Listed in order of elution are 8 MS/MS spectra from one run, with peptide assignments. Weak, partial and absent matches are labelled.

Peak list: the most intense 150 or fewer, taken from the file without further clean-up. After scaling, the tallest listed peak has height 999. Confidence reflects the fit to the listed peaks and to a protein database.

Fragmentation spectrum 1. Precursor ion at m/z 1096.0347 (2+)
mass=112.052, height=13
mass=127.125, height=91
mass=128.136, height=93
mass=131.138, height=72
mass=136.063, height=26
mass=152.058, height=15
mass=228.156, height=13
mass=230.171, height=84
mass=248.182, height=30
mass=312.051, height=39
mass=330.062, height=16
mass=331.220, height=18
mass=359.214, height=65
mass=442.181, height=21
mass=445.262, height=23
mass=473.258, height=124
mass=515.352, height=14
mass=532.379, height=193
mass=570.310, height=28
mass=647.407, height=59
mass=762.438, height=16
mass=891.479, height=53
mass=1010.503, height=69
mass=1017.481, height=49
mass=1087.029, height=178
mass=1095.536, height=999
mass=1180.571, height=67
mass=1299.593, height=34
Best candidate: (tmt)-ENPPVEDSSDEDDK(tmt)R via the M+1 peak
ID confidence: firm, 99%
Modifications: a TMT 6/10/11-plex tag on the N-terminus and a TMT 6/10/11-plex tag on K14
Chemical formula: C84[13C]8H146N22[15N]2O37
Monoisotopic mass: 2189.0490 Da
Bonds covered: 8 of 14
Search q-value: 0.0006
Precursor neutral mass: 2190.055 Da (M+1 peak)
Peaks accounted for:
ion	m/z
tag reporter	127.13
tag reporter	128.14
tag reporter	131.14
whole tag	230.17
a1	331.22
b1	359.21
a2	445.26
b2	473.26
y2-NH3	515.35
y2	532.38
b3	570.31
y3	647.41
y4	762.44
y5	891.48
b7	1010.50
p-NH3++	1087.03
p++	1095.54
y8	1180.57
b10	1299.59

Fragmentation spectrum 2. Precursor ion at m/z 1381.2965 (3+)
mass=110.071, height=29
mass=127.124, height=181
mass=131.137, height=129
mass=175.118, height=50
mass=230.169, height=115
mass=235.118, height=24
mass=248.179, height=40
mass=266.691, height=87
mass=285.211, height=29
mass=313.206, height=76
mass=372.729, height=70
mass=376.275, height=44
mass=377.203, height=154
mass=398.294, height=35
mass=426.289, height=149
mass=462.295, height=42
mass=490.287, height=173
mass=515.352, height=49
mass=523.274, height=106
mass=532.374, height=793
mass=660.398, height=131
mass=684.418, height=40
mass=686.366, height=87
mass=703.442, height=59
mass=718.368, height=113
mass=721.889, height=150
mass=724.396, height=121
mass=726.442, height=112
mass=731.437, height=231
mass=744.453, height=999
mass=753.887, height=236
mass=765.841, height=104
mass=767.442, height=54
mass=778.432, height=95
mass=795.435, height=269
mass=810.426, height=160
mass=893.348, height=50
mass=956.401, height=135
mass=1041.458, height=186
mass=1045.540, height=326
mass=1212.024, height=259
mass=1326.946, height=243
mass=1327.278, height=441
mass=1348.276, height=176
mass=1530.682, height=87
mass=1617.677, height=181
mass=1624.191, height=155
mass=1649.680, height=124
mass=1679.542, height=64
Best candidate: (tmt)-M(ox)LPHAPGVQMQAIPEDAVHEDS(ph)GDEDGEDPDK(tmt)R via the M+2 peak
ID confidence: good, 90%
Modifications: a TMT 6/10/11-plex tag on the N-terminus, oxidation on M1, phosphorylation on S22 and a TMT 6/10/11-plex tag on K32
Chemical formula: C164[13C]8H270N45[15N]2O65PS2
Monoisotopic mass: 4138.8655 Da
Bonds covered: 11 of 32
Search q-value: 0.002
Precursor neutral mass: 4140.868 Da (M+2 peak)
Peaks accounted for:
ion	m/z
imm. H	110.07
tag reporter	127.12
tag reporter	131.14
y1	175.12
whole tag	230.17
int PH	235.12
y2++	266.69
y4++	372.73
b1	377.20
b2-CH4SO	426.29
a2	462.30
b2	490.29
y2-NH3	515.35
y7++	523.27
y2	532.37
b4-CH4SO	660.40
b11++	718.37
b4	724.40
y4-H2O	726.44
b5-CH4SO	731.44
y4	744.45
b12++	753.89
y12-H3PO4++	765.84
a5	767.44
b5	795.44
b13++	810.43
y15-H3PO4++	956.40
y17-H3PO4++	1041.46
y7	1045.54
y20-H3PO4++	1212.02
y12-H3PO4	1530.68

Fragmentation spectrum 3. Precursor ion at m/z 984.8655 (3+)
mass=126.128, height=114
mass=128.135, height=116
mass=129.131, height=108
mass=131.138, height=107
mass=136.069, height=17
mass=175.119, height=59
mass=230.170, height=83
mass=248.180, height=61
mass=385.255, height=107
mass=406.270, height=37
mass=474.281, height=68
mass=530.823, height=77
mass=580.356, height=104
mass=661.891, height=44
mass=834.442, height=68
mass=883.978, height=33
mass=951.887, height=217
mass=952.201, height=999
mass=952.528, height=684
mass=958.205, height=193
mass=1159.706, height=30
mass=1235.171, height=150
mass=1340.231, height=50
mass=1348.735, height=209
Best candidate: (tmt)-K(tmt)SSGEIVYC(cam)GQVFEK(tmt)S(ph)PLR via the M+1 peak
ID confidence: firm, 99%
Modifications: a TMT 6/10/11-plex tag on the N-terminus, a TMT 6/10/11-plex tag on K1, carbamidomethylation on C9, a TMT 6/10/11-plex tag on K15 and phosphorylation on S16
Chemical formula: C120[13C]12H215N29[15N]3O39PS
Monoisotopic mass: 2950.5596 Da
Bonds covered: 8 of 18
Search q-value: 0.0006
Precursor neutral mass: 2951.575 Da (M+1 peak)
Peaks accounted for:
ion	m/z
tag reporter	126.13
tag reporter	128.14
tag reporter	129.13
tag reporter	131.14
y1	175.12
whole tag	230.17
y3	385.26
y5-H3PO4++	406.27
b5++	474.28
b6++	530.82
b7++	580.36
b8++	661.89
b11++	834.44
b12++	883.98
b7	1159.71
b16-H3PO4++	1235.17
b18-H3PO4++	1340.23

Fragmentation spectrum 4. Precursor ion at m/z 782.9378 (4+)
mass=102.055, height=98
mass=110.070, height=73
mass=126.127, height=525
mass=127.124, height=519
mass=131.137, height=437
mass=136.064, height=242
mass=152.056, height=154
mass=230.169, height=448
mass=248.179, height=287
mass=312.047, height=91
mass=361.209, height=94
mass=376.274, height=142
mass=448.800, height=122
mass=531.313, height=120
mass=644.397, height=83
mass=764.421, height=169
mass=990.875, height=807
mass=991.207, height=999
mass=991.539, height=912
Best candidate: (tmt)-MAVLN(deam)EQVK(tmt)EAEGSSAEYK(tmt)K(tmt)
ID confidence: tentative, 40%
Other contenders: (tmt)-MAVLNEQVK(tmt)EAEGSSAEYK(tmt)K(tmt) via the M+1 peak (speculative, 35%); (tmt)-MAVLNEQ(deam)VK(tmt)EAEGSSAEYK(tmt)K(tmt) (speculative, 10%)
Precursor neutral mass: 3127.722 Da
Peaks accounted for, taking the likeliest candidate:
ion	m/z
imm. E	102.06
tag reporter	126.13
tag reporter	127.12
tag reporter	131.14
whole tag	230.17
b1	361.21
y1	376.27
y3++	448.80
b3	531.31
b4	644.40
y10++	764.42

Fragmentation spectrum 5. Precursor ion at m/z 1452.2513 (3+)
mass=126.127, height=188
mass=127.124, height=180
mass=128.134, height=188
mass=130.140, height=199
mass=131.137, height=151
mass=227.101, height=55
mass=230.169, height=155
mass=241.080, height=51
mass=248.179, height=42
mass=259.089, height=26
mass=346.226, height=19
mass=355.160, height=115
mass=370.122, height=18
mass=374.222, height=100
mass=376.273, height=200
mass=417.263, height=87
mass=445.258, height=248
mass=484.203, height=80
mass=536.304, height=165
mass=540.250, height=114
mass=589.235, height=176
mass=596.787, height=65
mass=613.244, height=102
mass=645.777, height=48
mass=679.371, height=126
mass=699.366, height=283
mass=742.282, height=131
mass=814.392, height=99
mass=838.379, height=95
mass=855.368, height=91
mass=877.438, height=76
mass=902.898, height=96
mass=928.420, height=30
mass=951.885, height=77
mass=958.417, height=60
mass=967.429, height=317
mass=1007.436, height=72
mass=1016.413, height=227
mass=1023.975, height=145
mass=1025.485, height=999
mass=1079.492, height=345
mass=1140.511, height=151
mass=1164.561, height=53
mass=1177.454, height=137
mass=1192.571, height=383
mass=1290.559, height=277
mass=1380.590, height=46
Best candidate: (tmt)-GSAPHS(ph)ESDLPEQEEEILGS(ph)DDDEQEDPNDYC(cam)K(tmt) via the M+2 peak
ID confidence: tentative, 60%
Other contenders: (tmt)-GSAPHSES(ph)DLPEQEEEILGS(ph)DDDEQEDPNDYC(cam)K(tmt) via the M+2 peak (speculative, 25%); (tmt)-GSAPHS(ph)ESDLPEQEEEILGS(ph)DDDEQ(deam)EDPNDYC(cam)K(tmt) via the M+1 peak (speculative, 10%)
Precursor neutral mass: 4353.732 Da (M+2 peak)
Peaks accounted for, taking the likeliest candidate:
ion	m/z
tag reporter	126.13
tag reporter	127.12
tag reporter	128.13
tag reporter	130.14
tag reporter	131.14
int PE	227.10
whole tag	230.17
int EE-H2O	241.08
int EE	259.09
a2	346.23
int PEQ	355.16
b2	374.22
y1	376.27
a3	417.26
b3	445.26
int PEQE	484.20
y2	536.30
b9-H3PO4++	540.25
b9++	589.24
b10-H3PO4++	596.79
int PEQEE	613.24
b10++	645.78
b5	679.37
y3	699.37
int PEQEEE	742.28
y4	814.39
b14-H3PO4++	838.38
b7-H3PO4	877.44
b16-H3PO4++	967.43
b16++	1016.41
b17-H3PO4++	1023.98
y6	1025.49
b9-H3PO4	1079.49
y7	1140.51
b9	1177.45
b10-H3PO4	1192.57
b10	1290.56
y9-NH3	1380.59

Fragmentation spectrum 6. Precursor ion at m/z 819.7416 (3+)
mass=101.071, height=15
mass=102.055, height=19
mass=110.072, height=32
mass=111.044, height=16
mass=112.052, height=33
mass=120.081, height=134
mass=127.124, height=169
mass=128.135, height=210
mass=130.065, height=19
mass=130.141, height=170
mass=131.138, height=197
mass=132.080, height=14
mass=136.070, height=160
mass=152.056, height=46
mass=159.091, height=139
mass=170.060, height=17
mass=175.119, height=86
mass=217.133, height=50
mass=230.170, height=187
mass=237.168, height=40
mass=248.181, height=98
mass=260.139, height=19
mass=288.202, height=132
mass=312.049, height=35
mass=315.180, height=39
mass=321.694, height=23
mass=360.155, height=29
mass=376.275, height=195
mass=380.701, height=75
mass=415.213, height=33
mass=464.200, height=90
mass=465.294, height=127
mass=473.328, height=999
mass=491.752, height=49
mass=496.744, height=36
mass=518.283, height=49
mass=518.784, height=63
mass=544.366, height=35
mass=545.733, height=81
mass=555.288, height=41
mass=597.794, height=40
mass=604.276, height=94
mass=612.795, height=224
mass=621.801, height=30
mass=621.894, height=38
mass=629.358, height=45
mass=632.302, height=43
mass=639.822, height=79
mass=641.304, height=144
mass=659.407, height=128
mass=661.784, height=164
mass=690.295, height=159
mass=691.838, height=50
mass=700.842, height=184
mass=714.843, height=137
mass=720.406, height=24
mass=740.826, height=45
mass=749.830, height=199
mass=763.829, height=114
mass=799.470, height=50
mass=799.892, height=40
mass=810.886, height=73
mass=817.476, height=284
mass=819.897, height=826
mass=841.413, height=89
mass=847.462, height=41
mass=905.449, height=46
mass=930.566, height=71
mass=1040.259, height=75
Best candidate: (tmt)-RSSS(ph)MSYVDGFIGTWPK(tmt) via the M+1 peak
ID confidence: tentative, 50%
Other contenders: (tmt)-RSS(ph)SMSYVDGFIGTWPK(tmt) via the M+1 peak (speculative, 25%); (tmt)-RS(ph)SSMSYVDGFIGTWPK(tmt) via the M+1 peak (speculative, 20%)
Precursor neutral mass: 2456.203 Da (M+1 peak)
Peaks accounted for, taking the likeliest candidate:
ion	m/z
imm. F	120.08
tag reporter	127.12
tag reporter	128.14
tag reporter	130.14
tag reporter	131.14
imm. W	159.09
whole tag	230.17
y2++	237.17
b4-H3PO4++	315.18
y3-NH3++	321.69
y1	376.28
b5-H3PO4++	380.70
b6-H2O++	464.20
y2	473.33
b7-H2O++	545.73
b8-H3PO4++	555.29
b8++	604.28
b9-H3PO4++	612.80
b4-H3PO4	629.36
b10-H3PO4++	641.30
y3	659.41
b9++	661.78
b10++	690.30
b11-H3PO4++	714.84
b11++	763.83
y5-H2O	799.47
b13-H3PO4++	799.89
y5	817.48
y6	930.57

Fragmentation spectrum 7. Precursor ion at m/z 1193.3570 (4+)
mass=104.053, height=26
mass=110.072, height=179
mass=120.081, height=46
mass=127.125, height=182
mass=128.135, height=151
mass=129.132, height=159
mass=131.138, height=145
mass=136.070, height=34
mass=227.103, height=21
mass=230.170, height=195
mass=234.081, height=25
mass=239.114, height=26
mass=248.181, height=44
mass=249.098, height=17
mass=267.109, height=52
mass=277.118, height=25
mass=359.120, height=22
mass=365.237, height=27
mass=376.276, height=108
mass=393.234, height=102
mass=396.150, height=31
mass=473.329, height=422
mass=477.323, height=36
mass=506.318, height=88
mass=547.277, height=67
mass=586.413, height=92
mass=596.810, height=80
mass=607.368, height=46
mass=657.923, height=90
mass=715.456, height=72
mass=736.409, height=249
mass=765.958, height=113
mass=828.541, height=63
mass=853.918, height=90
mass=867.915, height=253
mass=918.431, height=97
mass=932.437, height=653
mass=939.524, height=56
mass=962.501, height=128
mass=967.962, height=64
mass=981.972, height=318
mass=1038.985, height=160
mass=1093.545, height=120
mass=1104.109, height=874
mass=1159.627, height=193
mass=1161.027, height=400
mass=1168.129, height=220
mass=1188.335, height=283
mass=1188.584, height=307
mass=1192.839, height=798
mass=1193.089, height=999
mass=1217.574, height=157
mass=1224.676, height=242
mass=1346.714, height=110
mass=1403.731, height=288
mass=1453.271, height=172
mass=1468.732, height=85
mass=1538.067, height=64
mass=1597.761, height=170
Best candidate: (tmt)-YITEPEMVFEEHEVNEDIQPMTAFESEK(tmt)EIELPK(tmt) via the M+2 peak
ID confidence: firm, 99%
Modifications: a TMT 6/10/11-plex tag on the N-terminus, a TMT 6/10/11-plex tag on K28 and a TMT 6/10/11-plex tag on K34
Chemical formula: C205[13C]12H334N43[15N]3O69S2
Monoisotopic mass: 4767.3796 Da
Bonds covered: 22 of 33
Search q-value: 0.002
Precursor neutral mass: 4769.399 Da (M+2 peak)
Peaks accounted for:
ion	m/z
imm. M	104.05
imm. H	110.07
imm. F	120.08
tag reporter	127.13
tag reporter	128.14
tag reporter	129.13
tag reporter	131.14
int EP	227.10
whole tag	230.17
int EH-CO	239.11
int EH-H2O	249.10
int EH	267.11
int FE	277.12
int NED	359.12
a1	365.24
y1	376.28
b1	393.23
int EEH	396.15
y2	473.33
b2	506.32
y3	586.41
b3	607.37
y7++	657.92
y4	715.46
b4	736.41
y9++	765.96
y5	828.54
b12++	867.92
b13++	932.44
b6	962.50
b14++	981.97
b15++	1038.99
b7	1093.55
y15++	1104.11
y16-NH3++	1159.63
b17++	1161.03
y16++	1168.13
b18++	1217.57
y17++	1224.68
y19++	1346.71
y20++	1403.73
y21++	1453.27
b10	1468.73
b11	1597.76

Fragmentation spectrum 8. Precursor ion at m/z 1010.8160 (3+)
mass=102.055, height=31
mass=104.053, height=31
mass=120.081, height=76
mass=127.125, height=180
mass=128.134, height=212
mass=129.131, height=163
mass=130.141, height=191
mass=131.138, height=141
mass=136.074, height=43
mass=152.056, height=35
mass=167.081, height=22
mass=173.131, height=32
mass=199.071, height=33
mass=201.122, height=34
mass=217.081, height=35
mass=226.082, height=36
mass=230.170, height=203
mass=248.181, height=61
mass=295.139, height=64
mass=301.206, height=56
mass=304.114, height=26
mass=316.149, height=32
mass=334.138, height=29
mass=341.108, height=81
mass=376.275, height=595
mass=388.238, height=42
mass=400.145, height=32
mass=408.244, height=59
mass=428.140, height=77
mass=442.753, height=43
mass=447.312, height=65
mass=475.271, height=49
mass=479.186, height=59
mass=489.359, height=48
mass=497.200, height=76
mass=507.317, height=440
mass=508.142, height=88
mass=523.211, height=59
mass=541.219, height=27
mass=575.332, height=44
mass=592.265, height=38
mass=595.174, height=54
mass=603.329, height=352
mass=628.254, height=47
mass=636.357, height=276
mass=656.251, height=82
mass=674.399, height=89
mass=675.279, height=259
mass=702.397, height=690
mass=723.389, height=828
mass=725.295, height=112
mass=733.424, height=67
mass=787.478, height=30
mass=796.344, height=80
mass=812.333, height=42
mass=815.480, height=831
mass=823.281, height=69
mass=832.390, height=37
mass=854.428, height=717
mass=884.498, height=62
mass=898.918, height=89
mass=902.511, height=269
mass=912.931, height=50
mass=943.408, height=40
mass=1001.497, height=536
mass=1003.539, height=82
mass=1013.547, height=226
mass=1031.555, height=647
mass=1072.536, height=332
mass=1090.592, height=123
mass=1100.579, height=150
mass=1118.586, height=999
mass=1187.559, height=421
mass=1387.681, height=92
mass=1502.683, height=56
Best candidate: (tmt)-ASSQVLSESP(ox)S(ph)QDSLDAFMSEMK(tmt) via the M+2 peak
ID confidence: firm, 99%
Modifications: a TMT 6/10/11-plex tag on the N-terminus, oxidation on P10, phosphorylation on S11 and a TMT 6/10/11-plex tag on K23
Chemical formula: C118[13C]8H205N28[15N]2O49PS2
Monoisotopic mass: 3027.3860 Da
Bonds covered: 18 of 22
Precursor neutral mass: 3029.426 Da (M+2 peak)
Peaks accounted for:
ion	m/z
imm. E	102.06
imm. M	104.05
imm. F	120.08
tag reporter	127.13
tag reporter	128.13
tag reporter	129.13
tag reporter	130.14
tag reporter	131.14
int SE-H2O	199.07
int LS	201.12
int SE	217.08
whole tag	230.17
b1	301.21
int SES	304.11
int DSL	316.15
int DAF	334.14
y1	376.28
b2	388.24
b3	475.27
y2	507.32
a4	575.33
b4	603.33
y3	636.36
a5	674.40
b5	702.40
y4	723.39
b6	815.48
y5	854.43
b7-H2O	884.50
b7	902.51
y6	1001.50
b8-H2O	1013.55
b8	1031.56
y7	1072.54
a9	1090.59
b9-H2O	1100.58
b9	1118.59
y8	1187.56
y10	1387.68

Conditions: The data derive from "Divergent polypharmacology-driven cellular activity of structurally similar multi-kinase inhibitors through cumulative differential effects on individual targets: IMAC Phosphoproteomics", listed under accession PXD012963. Taxonomy: Homo sapiens. The study compares two structurally related multi-kinase inhibitors, foretinib and cabozantinib, in lung cancer cells to explain their different anticancer activity. This dataset holds IMAC phosphoproteomics of H1155 cells treated with either drug or DMSO in duplicate, with all six samples combined in one TMT 6-plex pool and split into fractions. Conditions of this sample: strain: NCI-H1155; material: cells; health: lung cancer cell line; dose: 1 µM; time: 3 h; extract: IMAC phosphopeptide enrichment; tmt channels: DMSO vehicle, foretinib, cabozantinib (duplicates each). Proteins were proteolysed with trypsin. Data were collected on Q Exactive.